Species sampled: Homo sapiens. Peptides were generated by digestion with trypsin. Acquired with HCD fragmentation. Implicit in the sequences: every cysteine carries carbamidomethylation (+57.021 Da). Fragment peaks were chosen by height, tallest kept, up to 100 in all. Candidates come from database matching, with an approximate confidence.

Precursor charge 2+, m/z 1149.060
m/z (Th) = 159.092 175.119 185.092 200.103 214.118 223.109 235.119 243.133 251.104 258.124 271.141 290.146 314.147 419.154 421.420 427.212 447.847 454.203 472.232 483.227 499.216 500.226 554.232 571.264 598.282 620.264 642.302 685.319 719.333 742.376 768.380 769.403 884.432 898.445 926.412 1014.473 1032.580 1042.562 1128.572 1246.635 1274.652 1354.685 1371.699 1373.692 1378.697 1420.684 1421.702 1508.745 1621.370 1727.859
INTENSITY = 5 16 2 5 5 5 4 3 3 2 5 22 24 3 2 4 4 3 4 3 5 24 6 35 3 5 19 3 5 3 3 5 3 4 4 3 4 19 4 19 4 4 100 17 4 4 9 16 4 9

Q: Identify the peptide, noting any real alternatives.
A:
  [Carbamyl]-GVNWAAFHPTMPLIVSGADDR	0.99

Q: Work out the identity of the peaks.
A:
immonium W: 159.092
y_1+: 175.119
b_2+: 200.103
internal VN: 214.118
internal HP: 235.119
internal WA: 258.124
y_2+: 290.146
b_3+: 314.147
internal AAFH: 427.212
a_4+: 472.232
b_4+: 500.226
b_5-NH3+: 554.232
b_5+: 571.264
y_6+: 620.264
b_6+: 642.302
y_7+: 719.333
y_10+: 1042.562
y_12+: 1274.652
y_13-NH3+: 1354.685
y_13+: 1371.699
y_14+: 1508.745

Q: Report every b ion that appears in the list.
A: b2, b3, b4, b5 and b6.

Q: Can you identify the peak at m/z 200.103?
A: Identity of m/z 200.103: b_2+ - the first 2 residues (GV), charge 1+.